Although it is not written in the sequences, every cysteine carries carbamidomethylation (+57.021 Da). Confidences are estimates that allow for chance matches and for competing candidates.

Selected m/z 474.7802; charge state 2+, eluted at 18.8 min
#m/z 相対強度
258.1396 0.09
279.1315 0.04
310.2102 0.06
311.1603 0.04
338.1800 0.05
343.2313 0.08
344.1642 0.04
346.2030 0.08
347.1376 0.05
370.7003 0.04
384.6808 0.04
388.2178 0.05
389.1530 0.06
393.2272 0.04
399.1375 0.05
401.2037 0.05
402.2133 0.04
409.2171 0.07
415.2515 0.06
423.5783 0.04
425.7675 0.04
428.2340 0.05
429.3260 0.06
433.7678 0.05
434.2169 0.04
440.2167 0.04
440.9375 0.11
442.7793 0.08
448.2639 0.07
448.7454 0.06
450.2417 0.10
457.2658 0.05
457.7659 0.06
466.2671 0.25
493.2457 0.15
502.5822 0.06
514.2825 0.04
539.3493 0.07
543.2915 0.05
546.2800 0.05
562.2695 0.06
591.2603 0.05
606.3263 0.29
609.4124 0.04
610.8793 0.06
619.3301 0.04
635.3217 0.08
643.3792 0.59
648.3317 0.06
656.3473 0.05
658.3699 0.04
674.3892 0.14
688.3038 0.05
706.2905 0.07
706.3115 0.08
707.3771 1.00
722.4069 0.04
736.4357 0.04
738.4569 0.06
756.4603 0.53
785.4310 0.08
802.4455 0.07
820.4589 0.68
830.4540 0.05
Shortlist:
1. KLTIM[Oxidation]AQK | firm
Molecular formula: C41H77N11O12S
Theoretical neutral mass: 947.5474 Da
Intensity explained: 61%
Bonds covered: 7 of 7
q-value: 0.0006
Measured neutral mass: 947.546 Da
Fragment ions: y_3+ (346.2030); y_4+ (493.2457); y_5+ (606.3263); y_6+ (707.3771); y_7+ (820.4589); b_3+ (343.2313); b_6+ (674.3892); b_7+ (802.4455); y_6-CH4SO+ (643.3792); y_7-CH4SO+ (756.4603); y_7-NH3++ (402.2133); b_7-NH3+ (785.4310); prec-CH4SO++ (442.7793); prec-NH3++ (466.2671); internal-M[Oxidation]AQ (347.1376)

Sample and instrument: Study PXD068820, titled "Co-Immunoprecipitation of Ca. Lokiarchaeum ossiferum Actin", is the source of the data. The sample comes from Candidatus Lokiarchaeum ossiferum. Conditions of this sample: material: formaldehyde-crosslinked cell lysate; treatment: anti-Lokiactin antibody pull-down; extract: immunoprecipitation, on-bead digest. Protease used: trypsin. Spectrometer: timsTOF HT.